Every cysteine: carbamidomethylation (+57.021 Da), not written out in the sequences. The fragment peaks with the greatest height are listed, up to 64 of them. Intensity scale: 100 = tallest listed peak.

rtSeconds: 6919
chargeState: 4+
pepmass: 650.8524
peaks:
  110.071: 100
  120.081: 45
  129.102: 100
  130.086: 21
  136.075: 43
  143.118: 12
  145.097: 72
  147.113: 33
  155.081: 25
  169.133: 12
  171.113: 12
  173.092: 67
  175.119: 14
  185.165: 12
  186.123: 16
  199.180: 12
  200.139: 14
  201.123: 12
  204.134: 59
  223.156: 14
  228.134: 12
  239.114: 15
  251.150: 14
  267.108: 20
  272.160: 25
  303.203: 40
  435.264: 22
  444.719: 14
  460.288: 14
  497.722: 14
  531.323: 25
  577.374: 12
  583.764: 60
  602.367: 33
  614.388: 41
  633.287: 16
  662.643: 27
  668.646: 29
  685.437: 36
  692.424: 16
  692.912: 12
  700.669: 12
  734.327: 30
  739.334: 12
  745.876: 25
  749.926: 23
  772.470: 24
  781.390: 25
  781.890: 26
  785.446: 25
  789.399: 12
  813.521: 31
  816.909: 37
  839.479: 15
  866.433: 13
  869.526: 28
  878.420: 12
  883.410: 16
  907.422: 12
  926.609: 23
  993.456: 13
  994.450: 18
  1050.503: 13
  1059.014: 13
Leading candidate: HEVGYVLGQLQHEAAVPGLAATLAR [high]
Elemental formula: C116H186N34O34 | Monoisotopic mass: 2599.3871 Da | Explained intensity: 28% | Bonds covered: 10 of 24 | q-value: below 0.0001 | Order not shown by the fragments: H1-E2, V3-E13, G18-L19, T22-A24
Fragment matches: 110.071 [H immonium], 136.075 [Y immonium], 816.909 [b(15) 2+], 602.367 [y(6)], 869.526 [y(9)], 781.890 [b(14) 2+ iso1], 531.323 [y(5)], 745.876 [b(13) 2+], 781.390 [b(14) 2+], 772.470 [y(8)], 435.264 [y(9) 2+], 267.108 [b(2)], 239.114 [a(2)], 460.288 [y(4)], 175.119 [y(1)], 866.433 [b(16) 2+]

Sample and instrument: Taxon: Mus musculus. Enzyme: trypsin. For these measurements the instrument was Orbitrap Exploris 480 and fragmentation was done by HCD.